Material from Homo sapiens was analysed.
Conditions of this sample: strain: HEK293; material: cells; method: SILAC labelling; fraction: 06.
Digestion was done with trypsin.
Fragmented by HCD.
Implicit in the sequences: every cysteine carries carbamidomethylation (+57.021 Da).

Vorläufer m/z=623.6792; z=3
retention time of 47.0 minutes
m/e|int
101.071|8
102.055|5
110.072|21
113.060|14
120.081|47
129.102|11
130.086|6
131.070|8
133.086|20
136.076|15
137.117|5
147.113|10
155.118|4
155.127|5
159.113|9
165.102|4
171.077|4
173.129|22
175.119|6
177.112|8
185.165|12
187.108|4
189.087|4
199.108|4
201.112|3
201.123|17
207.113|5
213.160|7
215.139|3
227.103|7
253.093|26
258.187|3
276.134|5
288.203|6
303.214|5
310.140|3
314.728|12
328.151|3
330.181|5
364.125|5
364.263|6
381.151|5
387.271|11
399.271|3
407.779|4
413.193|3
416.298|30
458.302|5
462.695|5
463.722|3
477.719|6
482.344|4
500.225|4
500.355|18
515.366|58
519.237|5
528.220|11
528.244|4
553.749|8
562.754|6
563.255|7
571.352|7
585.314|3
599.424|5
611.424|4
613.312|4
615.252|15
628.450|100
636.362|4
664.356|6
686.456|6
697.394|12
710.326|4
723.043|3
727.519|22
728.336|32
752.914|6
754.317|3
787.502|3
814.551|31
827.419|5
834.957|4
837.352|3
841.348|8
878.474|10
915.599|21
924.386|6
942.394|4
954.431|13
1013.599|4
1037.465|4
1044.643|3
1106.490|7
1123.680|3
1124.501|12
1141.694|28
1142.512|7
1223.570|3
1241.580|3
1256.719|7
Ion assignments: 101.071 [imm Q]; 102.055 [imm E]; 110.072 [imm H]; 120.081 [imm F]; 129.102 [y1-H2O]; 130.086 [y1-NH3]; 147.113 [y1]; 159.113 [internal SV-CO]; 171.077 [internal TS-H2O]; 173.129 [a2]; 185.165 [internal VL-CO]; 187.108 [internal SV]; 189.087 [internal TS]; 199.108 [internal PE-CO]; 201.123 [b2]; 213.160 [internal VL]; 227.103 [internal PE]; 253.093 [internal HD]; 258.187 [y4^2]; 276.134 [internal FQ]; 303.214 [y2]; 310.140 [internal PET-H2O]; 314.728 [y5^2]; 328.151 [internal PET]; 330.181 [b3-H2O]; 364.263 [y6^2]; 381.151 [internal QHD]; 399.271 [y3-NH3]; 407.779 [y7^2]; 413.193 [internal FQH]; 416.298 [y3]; 458.302 [y8^2]; 477.719 [b8^2]; 482.344 [internal LVLR]; 500.225 [internal SFQH]; 515.366 [y4]; 519.237 [b9-H2O^2]; 528.220 [internal FQHD]; 528.244 [b9^2]; 562.754 [b10-H2O^2]; 563.255 [b10-H2O^2 13C]; 571.352 [y10^2]; 585.314 [a5]; 611.424 [y5-NH3]; 613.312 [b5]; 628.450 [y5]; 697.394 [y12^2]; 710.326 [b6-H2O]; 727.519 [y6]; 728.336 [b6]; 752.914 [y13-NH3^2]; 814.551 [y7]; 834.957 [y14^2]; 878.474 [y15^2]; 915.599 [y8]; 954.431 [b8]; 1037.465 [b9-H2O]; 1044.643 [y9]; 1123.680 [y10-H2O]; 1124.501 [b10-H2O]; 1141.694 [y10]; 1142.512 [b10]; 1223.570 [b11-H2O]; 1241.580 [b11]; 1256.719 [y11]
First choice: LSFQHDPETSVLVLRK
Reliability: very strong
Next best: -
Elemental formula: C84H137N23O25
Monoisotopic mass: 1868.0156 Da
Precursor error: +0.1 ppm
Share of listed intensity explained: 76%
Backbone bonds with an ion: 14 of 15
Protein: Neutral alpha-glucosidase AB (GANAB, Q14697)
Measured neutral mass: 1868.016 Da
Order not shown by the fragments: F3-Q4